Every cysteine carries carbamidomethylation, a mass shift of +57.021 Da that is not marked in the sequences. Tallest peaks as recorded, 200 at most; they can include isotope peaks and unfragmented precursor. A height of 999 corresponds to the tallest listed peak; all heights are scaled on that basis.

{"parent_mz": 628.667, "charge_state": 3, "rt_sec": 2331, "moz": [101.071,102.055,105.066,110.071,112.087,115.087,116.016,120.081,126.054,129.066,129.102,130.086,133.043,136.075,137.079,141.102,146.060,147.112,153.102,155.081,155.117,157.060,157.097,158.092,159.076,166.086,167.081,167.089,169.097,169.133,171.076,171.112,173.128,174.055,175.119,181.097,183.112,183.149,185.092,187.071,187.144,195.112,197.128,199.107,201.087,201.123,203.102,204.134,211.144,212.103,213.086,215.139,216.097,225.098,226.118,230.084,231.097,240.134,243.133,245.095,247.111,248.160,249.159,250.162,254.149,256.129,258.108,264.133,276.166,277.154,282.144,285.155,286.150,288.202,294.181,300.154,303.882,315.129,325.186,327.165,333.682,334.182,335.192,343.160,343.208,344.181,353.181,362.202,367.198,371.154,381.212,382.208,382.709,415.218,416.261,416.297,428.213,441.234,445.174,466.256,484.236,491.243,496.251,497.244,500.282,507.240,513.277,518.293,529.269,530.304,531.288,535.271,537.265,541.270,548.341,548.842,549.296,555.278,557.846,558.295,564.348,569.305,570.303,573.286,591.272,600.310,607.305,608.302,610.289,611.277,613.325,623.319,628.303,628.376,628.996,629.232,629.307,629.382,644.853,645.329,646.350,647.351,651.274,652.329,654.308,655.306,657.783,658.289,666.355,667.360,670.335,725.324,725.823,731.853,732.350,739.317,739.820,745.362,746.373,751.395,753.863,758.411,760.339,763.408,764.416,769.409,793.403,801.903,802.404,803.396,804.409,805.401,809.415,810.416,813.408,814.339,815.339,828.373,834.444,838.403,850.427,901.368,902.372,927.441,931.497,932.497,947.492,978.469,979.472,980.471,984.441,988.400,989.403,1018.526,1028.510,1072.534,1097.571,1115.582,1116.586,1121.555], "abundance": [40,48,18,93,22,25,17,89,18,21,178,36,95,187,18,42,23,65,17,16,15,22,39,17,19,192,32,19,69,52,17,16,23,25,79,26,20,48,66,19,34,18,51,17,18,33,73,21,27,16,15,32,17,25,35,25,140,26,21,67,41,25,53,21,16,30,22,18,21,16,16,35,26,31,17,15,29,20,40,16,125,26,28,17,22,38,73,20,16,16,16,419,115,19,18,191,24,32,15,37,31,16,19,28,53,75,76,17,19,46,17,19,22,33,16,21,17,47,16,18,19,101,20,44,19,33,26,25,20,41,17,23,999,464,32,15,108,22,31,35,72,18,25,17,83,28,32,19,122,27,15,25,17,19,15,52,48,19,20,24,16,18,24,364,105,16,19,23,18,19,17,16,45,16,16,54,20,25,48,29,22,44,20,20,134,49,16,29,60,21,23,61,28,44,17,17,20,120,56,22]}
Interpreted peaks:
immonium E	102.06
immonium R-NH3	112.09
y1-NH3	158.09
y1	175.12
a2	203.10
b2-H2O	213.09
b2	231.10
int. SAP	256.13
int. PSP-H2O	264.13
int. PSP	282.14
y5^2	285.16
int. PVP	294.18
int. ASAP	327.17
y6^2	333.68
y6^2 iso1	334.18
y3	343.21
b3	344.18
int. PSPA	353.18
int. PVPS	381.21
y7^2	382.21
y7^2 iso1	382.71
b4	415.22
y9^2	466.26
b5-H2O	484.24
b6-H2O	555.28
y11^2	558.30
y5	569.31
y5 iso1	570.30
b6	573.29
b7-H2O	652.33
y6	666.36
y6 iso1	667.36
b7	670.34
b8-H2O	751.40
y7	763.41
y7 iso1	764.42
b8	769.41
y8	834.44
y9	931.50
y9 iso1	932.50
y10	1018.53
y11-H2O	1097.57
y11	1115.58
y11 iso1	1116.59
Sequence: TELASAPVPSPAPPPEAPR - 99%
Mods: none | Bonds covered: 14 of 18 | From protein: Synaptopodin 2-like protein (SYNPO2L, Q9H987) | Protein positions: 922-940 | Taxon: Homo sapiens | Measured neutral mass: 1882.979 Da

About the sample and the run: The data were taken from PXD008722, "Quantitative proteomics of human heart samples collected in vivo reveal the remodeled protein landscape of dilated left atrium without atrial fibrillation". Material from Homo sapiens was analysed. Conditions of this sample: material: right atrium biopsy; clinical group: mitral valve regurgitation; fraction: 4. Proteins were digested with trypsin. Note that the data were acquired on Q Exactive with HCD fragmentation.